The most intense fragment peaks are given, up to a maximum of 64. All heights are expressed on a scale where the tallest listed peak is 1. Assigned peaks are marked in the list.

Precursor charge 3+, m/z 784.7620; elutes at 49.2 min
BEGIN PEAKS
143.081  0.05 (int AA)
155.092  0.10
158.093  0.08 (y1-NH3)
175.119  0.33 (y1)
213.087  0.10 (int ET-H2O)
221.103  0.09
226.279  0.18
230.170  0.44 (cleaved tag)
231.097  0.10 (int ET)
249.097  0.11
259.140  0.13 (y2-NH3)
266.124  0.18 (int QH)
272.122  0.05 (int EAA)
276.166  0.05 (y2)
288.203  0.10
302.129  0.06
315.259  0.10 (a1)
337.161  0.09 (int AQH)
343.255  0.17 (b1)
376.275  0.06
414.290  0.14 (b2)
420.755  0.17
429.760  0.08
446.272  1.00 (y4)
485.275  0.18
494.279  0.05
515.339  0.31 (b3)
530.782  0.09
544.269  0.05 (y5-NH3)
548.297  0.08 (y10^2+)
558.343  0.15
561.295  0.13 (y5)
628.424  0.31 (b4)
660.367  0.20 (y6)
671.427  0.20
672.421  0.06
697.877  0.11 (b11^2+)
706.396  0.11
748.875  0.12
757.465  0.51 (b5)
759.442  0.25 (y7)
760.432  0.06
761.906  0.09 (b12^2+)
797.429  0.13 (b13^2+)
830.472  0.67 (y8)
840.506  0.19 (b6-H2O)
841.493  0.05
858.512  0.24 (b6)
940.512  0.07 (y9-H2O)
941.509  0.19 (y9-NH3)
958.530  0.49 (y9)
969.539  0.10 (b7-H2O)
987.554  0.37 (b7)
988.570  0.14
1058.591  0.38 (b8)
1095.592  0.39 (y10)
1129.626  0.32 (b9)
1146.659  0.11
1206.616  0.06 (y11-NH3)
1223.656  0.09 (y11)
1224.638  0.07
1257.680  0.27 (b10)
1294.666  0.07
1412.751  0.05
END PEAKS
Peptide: [TMT6plex]-LATLETEAAQHQAVVDGLTR (confidence 0.99)
Modified residues: a TMT 6/10/11-plex tag on the N-terminus
Molecular formula: C98[13C]4H171N28[15N]O34
Calculated monoisotopic mass: 2351.2648 Da
Backbone bonds with an ion: 18 of 19
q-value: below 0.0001
Organism: Homo sapiens
Measured neutral mass: 2351.264 Da
Order taken from the database: G17-L18

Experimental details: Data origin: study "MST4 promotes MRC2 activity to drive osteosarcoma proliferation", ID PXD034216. Organism(s): Homo sapiens. Experimental condition: strain: SaOS-2; material: osteosarcoma cells; tmt mix: MST4 overexpression and empty vector control, three replicates each. Enzyme used for proteolysis: trypsin. Instrument = Orbitrap Fusion; fragmentation = HCD.